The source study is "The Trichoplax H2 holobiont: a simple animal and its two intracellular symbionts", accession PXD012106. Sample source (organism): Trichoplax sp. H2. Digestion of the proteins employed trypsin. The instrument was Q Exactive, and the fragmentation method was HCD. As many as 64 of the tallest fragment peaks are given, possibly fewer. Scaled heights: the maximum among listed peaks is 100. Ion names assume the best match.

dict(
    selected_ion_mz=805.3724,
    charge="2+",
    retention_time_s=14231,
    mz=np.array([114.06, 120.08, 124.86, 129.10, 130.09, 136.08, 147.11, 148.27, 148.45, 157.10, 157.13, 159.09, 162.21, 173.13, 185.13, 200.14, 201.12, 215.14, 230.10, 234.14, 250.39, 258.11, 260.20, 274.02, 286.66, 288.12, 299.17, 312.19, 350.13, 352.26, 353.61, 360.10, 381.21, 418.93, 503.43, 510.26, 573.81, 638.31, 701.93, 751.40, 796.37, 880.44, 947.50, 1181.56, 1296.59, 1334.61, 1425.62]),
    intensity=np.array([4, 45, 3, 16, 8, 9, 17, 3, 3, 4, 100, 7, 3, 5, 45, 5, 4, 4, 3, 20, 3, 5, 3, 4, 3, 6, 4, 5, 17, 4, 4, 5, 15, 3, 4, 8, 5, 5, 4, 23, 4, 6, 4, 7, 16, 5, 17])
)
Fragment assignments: 147.11 y1 +K, 234.14 y2 +S, 381.21 y3 +F, 510.26 y4 +E, 638.31 y5 +Q, 751.40 y6 +L, 880.44 y7 +E, 1181.56 y9 +DW, 1296.59 y10 +D, 1425.62 y11 +E, 185.13 b2 +AI, 129.10 y1-H2O, 130.09 y1-NH3, 157.13 a2, 796.37 p-H2O(2+), 258.11 int. QE, 360.10 int. EDD, 120.08 Imm-F, 159.09 Imm-W
Candidate peptides:
1. AIEDDWELQEFSK, firm
Formula: C72H104N16O26
Monoisotopic mass: 1608.7308 Da
Mass error: -0.3 ppm
Share of listed intensity explained: 74%
Backbone bonds with an ion: 10 of 12
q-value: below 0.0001